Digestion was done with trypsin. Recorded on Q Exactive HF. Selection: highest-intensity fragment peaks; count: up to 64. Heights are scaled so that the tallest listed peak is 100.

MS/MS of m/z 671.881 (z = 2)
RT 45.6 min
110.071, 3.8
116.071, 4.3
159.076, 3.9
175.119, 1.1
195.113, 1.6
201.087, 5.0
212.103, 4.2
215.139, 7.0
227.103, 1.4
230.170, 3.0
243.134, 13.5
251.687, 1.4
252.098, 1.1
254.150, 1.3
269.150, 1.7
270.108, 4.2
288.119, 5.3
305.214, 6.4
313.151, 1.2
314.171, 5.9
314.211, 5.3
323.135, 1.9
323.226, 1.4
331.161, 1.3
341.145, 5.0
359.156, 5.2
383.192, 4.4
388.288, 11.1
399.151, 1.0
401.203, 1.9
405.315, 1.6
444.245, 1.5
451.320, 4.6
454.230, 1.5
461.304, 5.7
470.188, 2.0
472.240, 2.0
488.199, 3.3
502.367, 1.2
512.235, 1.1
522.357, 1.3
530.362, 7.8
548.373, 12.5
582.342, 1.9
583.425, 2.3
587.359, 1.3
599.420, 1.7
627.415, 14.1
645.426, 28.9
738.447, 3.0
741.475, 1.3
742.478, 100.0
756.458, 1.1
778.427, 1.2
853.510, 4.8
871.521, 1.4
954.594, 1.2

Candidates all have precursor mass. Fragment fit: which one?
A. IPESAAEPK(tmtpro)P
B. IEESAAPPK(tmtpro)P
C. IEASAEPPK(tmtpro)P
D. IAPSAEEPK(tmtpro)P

C, namely IEASAEPPK(tmtpro)P.

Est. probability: 99%
Ion assignments: 116.071 = y(1), 159.076 = int. AS, 195.113 = int. PP, 201.087 = int. EA, 215.139 = a(2), 227.103 = int. EP, 243.134 = b(2), 270.108 = int. EAS-H2O, 288.119 = int. EAS, 305.214 = tag ion, 314.171 = b(3), 359.156 = int. EASA, 383.192 = b(4)-H2O, 401.203 = b(4), 444.245 = a(5), 454.230 = b(5)-H2O, 472.240 = b(5), 530.362 = y(2)-H2O, 548.373 = y(2), 627.415 = y(3)-H2O, 645.426 = y(3), 742.478 = y(4), 756.458 = int. EPPK(tmtpro), 853.510 = y(5)-H2O, 871.521 = y(5)